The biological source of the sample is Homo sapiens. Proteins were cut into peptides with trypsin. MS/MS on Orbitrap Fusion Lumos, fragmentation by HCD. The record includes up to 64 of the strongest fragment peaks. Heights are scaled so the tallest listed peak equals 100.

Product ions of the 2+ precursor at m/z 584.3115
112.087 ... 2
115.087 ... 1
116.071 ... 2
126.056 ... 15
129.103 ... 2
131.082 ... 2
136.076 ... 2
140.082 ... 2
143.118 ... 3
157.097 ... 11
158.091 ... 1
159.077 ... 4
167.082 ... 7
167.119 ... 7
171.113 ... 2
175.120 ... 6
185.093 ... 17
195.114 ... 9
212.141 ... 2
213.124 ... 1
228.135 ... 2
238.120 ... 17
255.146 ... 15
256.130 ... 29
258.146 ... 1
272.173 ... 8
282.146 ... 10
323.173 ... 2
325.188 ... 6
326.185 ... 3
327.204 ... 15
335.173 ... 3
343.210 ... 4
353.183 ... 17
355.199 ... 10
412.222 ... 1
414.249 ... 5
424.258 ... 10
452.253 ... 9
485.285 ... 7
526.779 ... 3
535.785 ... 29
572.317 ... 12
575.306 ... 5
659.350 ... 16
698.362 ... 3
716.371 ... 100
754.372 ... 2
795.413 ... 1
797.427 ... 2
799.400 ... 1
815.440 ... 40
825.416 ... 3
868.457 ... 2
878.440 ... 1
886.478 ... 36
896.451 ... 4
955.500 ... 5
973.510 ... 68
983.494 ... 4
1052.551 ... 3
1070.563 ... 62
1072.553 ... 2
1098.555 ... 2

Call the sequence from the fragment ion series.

Precursor m/z = 584.3115, charge = 2+, neutral mass = 1166.608 Da.

The y ions, taken from the C-terminus, build up from water plus a proton (19.018):
y1 175.120: +156.102 = R
y2 272.173: +97.053 = P
y3 343.210: +71.037 = A
y4 414.249: +71.039 = A
y5 485.285: +71.036 = A
y6 572.317: +87.032 = S
y7 659.350: +87.033 = S
y8 716.371: +57.021 = G
y9 815.440: +99.069 = V
y10 886.478: +71.038 = A
y11 973.510: +87.032 = S
y12 1070.563: +97.053 = P
Subtracting the last y ion from MH+: 97.05 = P

b ladder as read from the N-terminus, with a proton (1.007) as the base:
b2 195.114: +194.107 = tentatively P + P
b3 282.146: +87.032 = S
b4 353.183: +71.037 = A
b5 452.253: +99.070 = V
b 754.372: +302.119 = a gap, left open
b 825.416: +71.044 = A
b 896.451: +71.035 = A
What is left from the last b ion to MH+ less water: 253.15 = a gap consistent with P + R

It matches PPSAVGSSAAAPR, which is 1166.604 Da by calculation.

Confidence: 99%
Identified fragments: 112.087 -> R-NH3 immonium, 129.103 -> internal-VG-CO, 131.082 -> internal-SA-CO, 143.118 -> internal-AV-CO, 157.097 -> internal-VG, 158.091 -> y1-NH3, 159.077 -> internal-SA, 167.082 -> internal-PS-H2O, 167.119 -> a2, 171.113 -> internal-AV, 175.120 -> y1, 185.093 -> internal-PS, 195.114 -> b2, 228.135 -> internal-AVG, 238.120 -> internal-PSA-H2O, 255.146 -> y2-NH3, 256.130 -> internal-PSA, 258.146 -> internal-SAV, 272.173 -> y2, 282.146 -> b3, 325.188 -> a4, 326.185 -> y3-NH3, 335.173 -> b4-H2O, 343.210 -> y3, 353.183 -> b4, 355.199 -> internal-PSAV, 412.222 -> internal-PSAVG, 414.249 -> y4, 424.258 -> a5, 452.253 -> b5, 485.285 -> y5, 526.779 -> y12-H2O++, 535.785 -> y12++, 572.317 -> y6, 575.306 -> parent-H2O++, 659.350 -> y7, 698.362 -> y8-H2O, 716.371 -> y8, 754.372 -> b9, 797.427 -> y9-H2O, 815.440 -> y9, 825.416 -> b10, 868.457 -> a11, 878.440 -> b11-H2O, 886.478 -> y10, 896.451 -> b11, 955.500 -> y11-H2O, 973.510 -> y11, 1052.551 -> y12-H2O, 1070.563 -> y12